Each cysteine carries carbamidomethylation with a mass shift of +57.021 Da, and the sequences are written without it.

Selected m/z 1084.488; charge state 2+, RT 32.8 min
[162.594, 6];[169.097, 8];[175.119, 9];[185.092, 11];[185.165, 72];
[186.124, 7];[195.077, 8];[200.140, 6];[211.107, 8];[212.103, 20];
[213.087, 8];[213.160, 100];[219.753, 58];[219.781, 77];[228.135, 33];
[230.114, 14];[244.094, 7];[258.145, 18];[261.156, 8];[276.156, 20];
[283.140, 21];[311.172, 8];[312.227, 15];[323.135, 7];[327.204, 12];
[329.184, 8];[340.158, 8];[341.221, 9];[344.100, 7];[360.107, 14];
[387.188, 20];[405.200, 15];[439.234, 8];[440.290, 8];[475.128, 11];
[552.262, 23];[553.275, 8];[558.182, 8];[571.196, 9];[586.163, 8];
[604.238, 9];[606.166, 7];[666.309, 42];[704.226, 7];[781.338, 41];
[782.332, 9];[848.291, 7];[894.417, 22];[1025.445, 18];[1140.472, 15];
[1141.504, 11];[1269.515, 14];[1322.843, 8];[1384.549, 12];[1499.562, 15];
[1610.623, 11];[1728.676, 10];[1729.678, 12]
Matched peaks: y2 +EK (276.156), y3 +E (405.200), y4 +F (552.262), y5 +N (666.309), y6 +D (781.338), y7 +L (894.417), y8 +M (1025.445), y9 +D (1140.472), y10 +E (1269.515), y11 +D (1384.549), y12 +D (1499.562), y14 +TQ (1728.676), b2 +LV (213.160), b3 +V (312.227), b4 +Q (440.290), y2-18 (258.145), y3-18 (387.188), y13-17 (1610.623), a2 (185.165), internal VQ-28 (200.140), internal QT-18 (212.103), internal VQ (228.135), internal QT (230.114), internal VVQ (327.204), internal DDED (475.128), y14 isotope (1729.678)
Peptide: LVVQTQDDEDMLDNFEEK (high, 99%)
Modified residues: none | Calculated mass: 2166.9627 Da | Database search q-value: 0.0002 | Taxon: Plasmodium falciparum | Neutral mass: 2166.961 Da | Order not shown by the fragments: L1-V2, T5-Q6, E17-K18

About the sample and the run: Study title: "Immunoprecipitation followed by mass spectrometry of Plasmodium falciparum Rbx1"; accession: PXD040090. Sampled organism(s): Plasmodium falciparum 3D7. Sample details: genotype: episomal PfRbx1-myc expression; treatment: Myc-Trap immunoprecipitation; extract: anti-Myc immunoprecipitate eluate. Proteolysis was carried out with trypsin. Acquisition: HCD on Q Exactive HF.